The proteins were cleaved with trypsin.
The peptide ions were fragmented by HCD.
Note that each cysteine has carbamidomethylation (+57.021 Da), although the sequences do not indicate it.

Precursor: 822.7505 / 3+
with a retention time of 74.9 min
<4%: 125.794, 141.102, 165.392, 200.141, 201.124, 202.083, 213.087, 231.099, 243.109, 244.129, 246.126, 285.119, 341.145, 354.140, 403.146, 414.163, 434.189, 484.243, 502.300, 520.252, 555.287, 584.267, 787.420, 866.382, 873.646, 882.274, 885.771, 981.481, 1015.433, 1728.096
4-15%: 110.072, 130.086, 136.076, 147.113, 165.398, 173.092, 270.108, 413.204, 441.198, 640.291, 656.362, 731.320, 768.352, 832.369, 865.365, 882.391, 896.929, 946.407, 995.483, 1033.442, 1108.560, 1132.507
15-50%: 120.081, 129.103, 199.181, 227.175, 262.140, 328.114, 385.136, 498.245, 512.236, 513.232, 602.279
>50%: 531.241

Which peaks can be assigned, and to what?
- y1 +K, 147.113
- y2 +D, 262.140
- y4 +GD, 434.189
- y5 +P, 531.241
- y6 +A, 602.279
- y7 +E, 731.320
- y8 +T, 832.369
- y9 +N, 946.407
- y10 +S, 1033.442
- y11 +V, 1132.507
- b2 +IL, 227.175
- b10, 1108.560
- y1-H2O, 129.103
- y1-NH3, 130.086
- y2-H2O, 244.129
- y5-H2O, 513.232
- y6-H2O, 584.267
- y10-H2O, 1015.433
- a2, 199.181
- internal SN, 202.083
- internal PD, 213.087
- internal TE, 231.099
- internal QN, 243.109
- internal PGD, 270.108
- internal PDD, 328.114
- internal APGD, 341.145
- internal PGDD, 385.136
- internal LPDD, 441.198
- internal PDDLA, 512.236
- internal PDDLAQ, 640.291

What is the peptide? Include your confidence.
ILPDDLAQQNLIVSNTEAPGDDK
Posterior probability: 0.99
Runners-up: none close

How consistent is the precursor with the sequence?
By calculation the m/z is 822.7501, which means an error of +0.4 ppm.

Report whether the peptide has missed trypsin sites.
No missed sites.

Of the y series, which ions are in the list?
y1, y2, y4, y5, y6, y7, y8, y9, y10 and y11.